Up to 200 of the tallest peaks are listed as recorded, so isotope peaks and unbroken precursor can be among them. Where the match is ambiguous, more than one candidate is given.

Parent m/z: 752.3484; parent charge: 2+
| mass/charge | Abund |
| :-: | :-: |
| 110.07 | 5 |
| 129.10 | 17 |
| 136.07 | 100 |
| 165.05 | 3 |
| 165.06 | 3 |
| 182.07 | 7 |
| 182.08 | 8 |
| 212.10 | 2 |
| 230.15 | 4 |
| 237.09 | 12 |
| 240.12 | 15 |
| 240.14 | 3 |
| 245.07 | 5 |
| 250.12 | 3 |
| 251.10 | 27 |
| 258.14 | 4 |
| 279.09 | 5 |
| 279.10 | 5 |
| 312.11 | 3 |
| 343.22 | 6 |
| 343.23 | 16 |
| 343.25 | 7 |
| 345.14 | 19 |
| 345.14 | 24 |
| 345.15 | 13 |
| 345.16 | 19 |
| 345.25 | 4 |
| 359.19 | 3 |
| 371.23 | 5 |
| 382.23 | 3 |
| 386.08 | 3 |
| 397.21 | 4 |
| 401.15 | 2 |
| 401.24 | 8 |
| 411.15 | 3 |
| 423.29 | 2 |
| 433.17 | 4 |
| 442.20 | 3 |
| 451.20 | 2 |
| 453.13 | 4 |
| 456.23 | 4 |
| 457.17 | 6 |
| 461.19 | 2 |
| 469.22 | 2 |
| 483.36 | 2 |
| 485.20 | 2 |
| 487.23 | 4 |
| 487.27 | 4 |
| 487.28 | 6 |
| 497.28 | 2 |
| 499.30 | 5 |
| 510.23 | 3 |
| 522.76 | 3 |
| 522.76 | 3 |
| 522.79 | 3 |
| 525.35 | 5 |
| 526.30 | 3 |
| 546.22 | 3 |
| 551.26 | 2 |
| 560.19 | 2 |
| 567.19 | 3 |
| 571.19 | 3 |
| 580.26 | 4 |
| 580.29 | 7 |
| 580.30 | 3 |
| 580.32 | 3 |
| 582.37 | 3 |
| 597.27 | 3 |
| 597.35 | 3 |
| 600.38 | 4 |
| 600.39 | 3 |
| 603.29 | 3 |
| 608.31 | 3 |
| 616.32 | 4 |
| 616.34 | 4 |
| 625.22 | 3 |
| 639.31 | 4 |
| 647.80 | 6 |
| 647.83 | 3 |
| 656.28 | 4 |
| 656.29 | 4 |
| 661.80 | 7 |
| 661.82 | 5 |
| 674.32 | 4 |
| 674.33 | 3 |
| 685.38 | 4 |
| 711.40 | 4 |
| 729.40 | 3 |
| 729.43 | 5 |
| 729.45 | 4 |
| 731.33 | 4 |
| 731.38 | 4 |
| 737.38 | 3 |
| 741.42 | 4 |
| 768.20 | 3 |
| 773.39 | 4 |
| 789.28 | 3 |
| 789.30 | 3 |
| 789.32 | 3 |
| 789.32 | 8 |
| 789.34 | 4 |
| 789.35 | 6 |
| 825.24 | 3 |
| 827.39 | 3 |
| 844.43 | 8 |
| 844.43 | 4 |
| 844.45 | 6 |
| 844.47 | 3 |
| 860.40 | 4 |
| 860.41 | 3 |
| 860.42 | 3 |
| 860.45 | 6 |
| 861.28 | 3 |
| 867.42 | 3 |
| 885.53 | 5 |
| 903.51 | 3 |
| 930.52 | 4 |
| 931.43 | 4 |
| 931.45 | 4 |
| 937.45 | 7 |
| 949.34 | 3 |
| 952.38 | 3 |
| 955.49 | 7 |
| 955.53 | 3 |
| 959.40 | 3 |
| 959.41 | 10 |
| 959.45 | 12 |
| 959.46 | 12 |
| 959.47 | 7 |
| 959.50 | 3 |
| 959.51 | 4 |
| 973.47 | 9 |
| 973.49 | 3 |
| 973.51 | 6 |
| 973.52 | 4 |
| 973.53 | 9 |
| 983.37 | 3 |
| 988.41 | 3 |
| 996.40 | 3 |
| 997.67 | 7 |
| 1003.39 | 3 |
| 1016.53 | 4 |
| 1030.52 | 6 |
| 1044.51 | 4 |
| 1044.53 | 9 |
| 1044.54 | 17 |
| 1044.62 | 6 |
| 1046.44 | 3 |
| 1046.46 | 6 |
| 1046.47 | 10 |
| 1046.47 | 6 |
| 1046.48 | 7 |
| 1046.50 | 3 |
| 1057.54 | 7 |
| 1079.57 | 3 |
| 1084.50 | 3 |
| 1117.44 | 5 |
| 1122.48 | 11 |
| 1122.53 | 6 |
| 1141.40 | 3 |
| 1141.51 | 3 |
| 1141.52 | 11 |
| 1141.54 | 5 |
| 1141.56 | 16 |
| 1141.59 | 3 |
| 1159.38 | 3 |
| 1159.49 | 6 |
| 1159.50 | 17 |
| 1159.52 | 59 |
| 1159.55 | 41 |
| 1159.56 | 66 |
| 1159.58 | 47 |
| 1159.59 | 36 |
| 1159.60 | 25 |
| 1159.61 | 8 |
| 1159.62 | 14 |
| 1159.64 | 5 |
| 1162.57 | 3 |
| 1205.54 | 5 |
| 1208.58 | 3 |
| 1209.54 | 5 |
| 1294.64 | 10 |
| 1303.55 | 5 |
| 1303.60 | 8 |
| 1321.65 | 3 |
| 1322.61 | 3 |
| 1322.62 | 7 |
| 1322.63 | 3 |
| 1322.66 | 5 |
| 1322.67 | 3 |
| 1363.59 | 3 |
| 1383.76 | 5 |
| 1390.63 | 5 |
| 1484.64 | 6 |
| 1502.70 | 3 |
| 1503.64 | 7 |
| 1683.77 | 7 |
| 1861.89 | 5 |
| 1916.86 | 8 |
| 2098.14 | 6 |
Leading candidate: ISGLKTEDEADYY - 0.99
Mods: none
Precursor error: +3.0 ppm
Share of listed intensity explained: 23%
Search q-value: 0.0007
Measured neutral mass: 1502.682 Da
Order taken from the database: none
Peaks accounted for:
- imm. Y, 136.07
- y(1), 182.08
- a(3), 230.15
- b(3)-18, 240.12
- b(3), 258.14
- a(4), 343.23
- y(2), 345.14
- int. KTE, 359.19
- b(4), 371.23
- b(9)^2, 487.23
- b(5), 499.30
- b(10)^2, 522.76
- b(11)^2, 580.29
- b(6)-18, 582.37
- b(6), 600.38
- b(12)^2, 661.80
- b(7)-18, 711.40
- b(7), 729.43
- b(8)-17, 827.39
- b(8), 844.43
- b(9)-18, 955.49
- b(9), 973.47
- a(10), 1016.53
- b(10), 1044.53
- b(11)-18, 1141.54
- b(11), 1159.55
- y(11), 1303.55
- b(12), 1322.62
- y(12), 1390.63

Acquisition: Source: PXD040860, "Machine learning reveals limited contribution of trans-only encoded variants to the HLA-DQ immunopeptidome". Source species: Homo sapiens. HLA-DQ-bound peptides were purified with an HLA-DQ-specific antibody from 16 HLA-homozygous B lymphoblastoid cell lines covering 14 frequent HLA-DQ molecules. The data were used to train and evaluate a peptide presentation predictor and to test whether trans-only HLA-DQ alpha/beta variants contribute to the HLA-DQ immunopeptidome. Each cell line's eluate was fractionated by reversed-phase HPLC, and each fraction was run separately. The peptides were analyzed without enzymatic digestion. Mass spectrometer used: TripleTOF 5600.